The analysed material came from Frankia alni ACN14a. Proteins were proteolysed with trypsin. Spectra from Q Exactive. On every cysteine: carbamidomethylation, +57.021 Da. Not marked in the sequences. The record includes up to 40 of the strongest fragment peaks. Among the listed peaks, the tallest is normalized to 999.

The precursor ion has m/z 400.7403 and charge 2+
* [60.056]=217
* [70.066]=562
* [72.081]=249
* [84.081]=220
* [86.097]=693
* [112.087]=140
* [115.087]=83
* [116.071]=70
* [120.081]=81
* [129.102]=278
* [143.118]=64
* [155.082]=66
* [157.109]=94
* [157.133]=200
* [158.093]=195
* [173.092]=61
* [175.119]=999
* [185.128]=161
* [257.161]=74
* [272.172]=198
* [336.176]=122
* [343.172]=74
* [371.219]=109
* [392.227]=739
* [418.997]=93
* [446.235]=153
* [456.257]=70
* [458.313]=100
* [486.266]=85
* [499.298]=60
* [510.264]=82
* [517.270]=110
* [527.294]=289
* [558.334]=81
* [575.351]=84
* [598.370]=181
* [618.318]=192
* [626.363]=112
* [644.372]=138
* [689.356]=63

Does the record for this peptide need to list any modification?
No, nothing to report.

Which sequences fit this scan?
RGEIAVR [firm, 99%]

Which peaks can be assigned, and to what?
Imm-V = 72.081; Imm-L/I = 86.097; Imm-R-NH3 = 112.087; y1-H2O = 157.109; y1-NH3 = 158.093; y1 = 175.119; y2-NH3 = 257.161; b3 = 343.172; parent-NH3++ = 392.227; b4 = 456.257; y4 = 458.313; a5 = 499.298; b5-NH3 = 510.264; b5 = 527.294; a6 = 598.370; b6 = 626.363; y6 = 644.372
Apparently also in the isolation window: IATAAAER [z=2] - b2 = 185.128; y4 = 446.235; y5 = 517.270; y6 = 618.318; y7 = 689.356